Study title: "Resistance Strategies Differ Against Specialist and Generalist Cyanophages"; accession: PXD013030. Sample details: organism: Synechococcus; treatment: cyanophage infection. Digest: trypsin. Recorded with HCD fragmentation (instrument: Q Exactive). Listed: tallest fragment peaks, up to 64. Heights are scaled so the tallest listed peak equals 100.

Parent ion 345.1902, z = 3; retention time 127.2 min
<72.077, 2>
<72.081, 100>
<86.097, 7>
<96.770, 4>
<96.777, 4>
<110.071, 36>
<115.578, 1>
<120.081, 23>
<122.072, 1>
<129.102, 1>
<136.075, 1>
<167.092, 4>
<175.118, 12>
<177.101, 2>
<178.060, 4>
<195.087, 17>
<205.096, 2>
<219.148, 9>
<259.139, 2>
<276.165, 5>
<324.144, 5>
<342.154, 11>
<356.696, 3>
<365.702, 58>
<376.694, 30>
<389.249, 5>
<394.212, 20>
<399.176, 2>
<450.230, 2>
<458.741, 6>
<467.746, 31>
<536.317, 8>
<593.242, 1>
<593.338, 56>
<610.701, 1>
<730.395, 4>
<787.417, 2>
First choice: VFGHGFLTR
Assignment confidence: 99%
Chemical formula: C49H72N14O11
Error: -1.7 ppm
Intensity explained: 88%
Cleavages seen: 8 of 8
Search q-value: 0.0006
Order taken from the database: none
Identified fragments:
<72.077, 2> <unassigned>
<72.081, 100> <imm(V)>
<86.097, 7> <imm(L/I)>
<96.770, 4> <unassigned>
<96.777, 4> <unassigned>
<110.071, 36> <imm(H)>
<115.578, 1> <unassigned>
<120.081, 23> <imm(F)>
<122.072, 1> <unassigned>
<129.102, 1> <unassigned>
<136.075, 1> <unassigned>
<167.092, 4> <GH-CO internal>
<175.118, 12> <y1>
<177.101, 2> <FG-CO internal>
<178.060, 4> <unassigned>
<195.087, 17> <GH internal>
<205.096, 2> <FG internal>
<219.148, 9> <a2>
<259.139, 2> <y2-NH3>
<276.165, 5> <y2>
<324.144, 5> <unassigned>
<342.154, 11> <FGH internal>
<356.696, 3> <y6-H2O++>
<365.702, 58> <y6++>
<376.694, 30> <unassigned>
<389.249, 5> <y3>
<394.212, 20> <y7++>
<399.176, 2> <FGHG internal>
<450.230, 2> <unassigned>
<458.741, 6> <y8-H2O++>
<467.746, 31> <y8++>
<536.317, 8> <y4>
<593.242, 1> <unassigned>
<593.338, 56> <y5>
<610.701, 1> <unassigned>
<730.395, 4> <y6>
<787.417, 2> <y7>